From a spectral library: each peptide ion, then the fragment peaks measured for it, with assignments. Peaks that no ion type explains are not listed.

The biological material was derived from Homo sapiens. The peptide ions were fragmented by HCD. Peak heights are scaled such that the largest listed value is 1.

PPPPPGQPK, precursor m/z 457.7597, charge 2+
(129.103, 0.22) y1-H2O
(130.087, 0.08) y1-NH3
(147.113, 0.15) y1
(167.118, 0.24) a2
(195.113, 0.38) b2
(226.156, 0.05) y2-H2O
(244.166, 0.40) y2
(263.653, 0.13) y5++
(312.180, 0.82) y6++
(352.194, 0.03) y7-NH3++
(360.706, 0.79) y7++
(409.233, 0.60) y8++
(429.247, 0.03) y4
(526.300, 0.55) y5
(623.352, 1.00) y6
(720.405, 0.95) y7
(817.458, 0.15) y8
Match confidence: 99%